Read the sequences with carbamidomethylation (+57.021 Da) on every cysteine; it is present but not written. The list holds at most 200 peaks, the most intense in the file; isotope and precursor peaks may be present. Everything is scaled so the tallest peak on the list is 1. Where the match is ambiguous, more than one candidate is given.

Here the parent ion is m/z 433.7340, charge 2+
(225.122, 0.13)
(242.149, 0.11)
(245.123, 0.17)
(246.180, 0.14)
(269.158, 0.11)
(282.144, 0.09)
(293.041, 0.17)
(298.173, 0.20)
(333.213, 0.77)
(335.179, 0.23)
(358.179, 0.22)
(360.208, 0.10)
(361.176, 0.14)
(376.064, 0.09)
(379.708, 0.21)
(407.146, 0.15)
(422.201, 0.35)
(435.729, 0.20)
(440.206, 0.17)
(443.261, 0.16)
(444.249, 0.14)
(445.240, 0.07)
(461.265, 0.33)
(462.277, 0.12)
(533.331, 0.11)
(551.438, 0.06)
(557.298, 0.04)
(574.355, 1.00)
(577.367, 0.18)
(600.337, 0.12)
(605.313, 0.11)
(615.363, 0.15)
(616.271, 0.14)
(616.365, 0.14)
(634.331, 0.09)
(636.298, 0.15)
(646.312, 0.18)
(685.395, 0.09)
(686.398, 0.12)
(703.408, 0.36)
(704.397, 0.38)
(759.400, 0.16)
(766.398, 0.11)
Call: YELQSVK, 99%
Formula: C39H63N9O13
Calculated monoisotopic mass: 865.4545 Da
Explained intensity: 36%
Bonds covered: 5 of 6
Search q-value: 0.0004
From protein: Outer membrane protein TolC (SAMN05444388_102476, A0A1M5JCZ8)
Protein's organism: Flavobacterium johnsoniae
Measured neutral mass: 865.453 Da
Order not shown by the fragments: V6-K7
Labelled peaks: y2 246.180; y3 333.213; y4-H2O 443.261; y4-NH3 444.249; y4 461.265; y5 574.355; y6-H2O 685.395; y6 703.408

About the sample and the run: The sample under study is from Flavobacterium johnsoniae. Proteins were cut into peptides with trypsin. Measurements were performed with timsTOF Pro as the instrument.